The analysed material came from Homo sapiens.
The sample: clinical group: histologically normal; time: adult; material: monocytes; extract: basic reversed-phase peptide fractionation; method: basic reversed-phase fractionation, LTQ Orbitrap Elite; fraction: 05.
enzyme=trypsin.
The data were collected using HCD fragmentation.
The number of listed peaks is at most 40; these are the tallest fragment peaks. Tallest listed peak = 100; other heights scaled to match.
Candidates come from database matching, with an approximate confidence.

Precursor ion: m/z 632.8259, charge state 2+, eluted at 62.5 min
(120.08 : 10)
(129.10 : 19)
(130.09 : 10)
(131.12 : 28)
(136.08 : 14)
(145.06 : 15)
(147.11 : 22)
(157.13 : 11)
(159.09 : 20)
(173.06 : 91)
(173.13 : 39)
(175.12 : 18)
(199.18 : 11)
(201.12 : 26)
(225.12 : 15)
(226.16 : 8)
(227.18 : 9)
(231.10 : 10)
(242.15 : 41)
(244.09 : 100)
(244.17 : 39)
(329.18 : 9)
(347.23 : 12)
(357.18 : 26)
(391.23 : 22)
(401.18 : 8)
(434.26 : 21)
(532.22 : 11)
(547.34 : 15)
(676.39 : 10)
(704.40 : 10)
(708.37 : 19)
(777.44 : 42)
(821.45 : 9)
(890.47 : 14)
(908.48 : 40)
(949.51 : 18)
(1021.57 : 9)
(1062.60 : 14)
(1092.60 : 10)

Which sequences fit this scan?
[+43.0058]-EALMTELSTVK
Confidence: near certain

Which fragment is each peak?
129.10 = y1-H2O | 130.09 = y1-NH3 | 145.06 = a1 | 147.11 = y1 | 173.06 = b1 | 173.13 = int(LS-CO) | 201.12 = int(LS) | 231.10 = int(TE) | 244.09 = b2 | 329.18 = a3 | 347.23 = y3 | 357.18 = b3 | 434.26 = y4 | 547.34 = y5 | 676.39 = y6 | 777.44 = y7 | 890.47 = y8-H2O | 908.48 = y8 | 1092.60 = y10

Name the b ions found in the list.
b1, b2 and b3.

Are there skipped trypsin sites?
None.

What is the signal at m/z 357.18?
Assignment for m/z 357.18: b3, i.e. the first 3 residues (EAL), charge 1+.